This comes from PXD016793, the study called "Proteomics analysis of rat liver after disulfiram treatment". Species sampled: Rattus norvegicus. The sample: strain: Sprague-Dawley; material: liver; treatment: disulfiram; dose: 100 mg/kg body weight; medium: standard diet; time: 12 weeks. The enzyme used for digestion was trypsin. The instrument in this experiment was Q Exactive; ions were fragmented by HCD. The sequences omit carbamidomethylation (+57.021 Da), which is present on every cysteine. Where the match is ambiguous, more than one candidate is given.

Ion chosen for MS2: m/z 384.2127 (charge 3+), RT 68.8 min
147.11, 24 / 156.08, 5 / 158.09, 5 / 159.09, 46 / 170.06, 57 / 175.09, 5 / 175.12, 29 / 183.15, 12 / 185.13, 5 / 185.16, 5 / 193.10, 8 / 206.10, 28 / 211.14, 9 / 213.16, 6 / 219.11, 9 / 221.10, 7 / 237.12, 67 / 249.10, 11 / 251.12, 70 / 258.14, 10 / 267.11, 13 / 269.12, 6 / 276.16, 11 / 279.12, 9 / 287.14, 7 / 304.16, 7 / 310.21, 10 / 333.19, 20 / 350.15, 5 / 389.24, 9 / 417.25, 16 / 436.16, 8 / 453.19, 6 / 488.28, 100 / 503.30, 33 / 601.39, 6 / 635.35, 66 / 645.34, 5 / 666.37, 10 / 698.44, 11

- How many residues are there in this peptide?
  Peptide length = 9 residues.

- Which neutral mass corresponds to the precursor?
  That works out to 1149.616 Da: (m/z − 1.00728) × 3.

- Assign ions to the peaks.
  147.11 [y1 +K]; 276.16 [y2 +E]; 389.24 [y3 +I]; 601.39 [y5 +LV]; 698.44 [y6 +P]; 453.19 [b3 +WEH]; 258.14 [y2-H2O]; 159.09 [immonium W]

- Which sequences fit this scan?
  WEHPLVIEK 0.99

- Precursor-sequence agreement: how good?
  Expected m/z 384.2134; deviation -1.7 ppm.

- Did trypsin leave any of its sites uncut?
  Count: 0.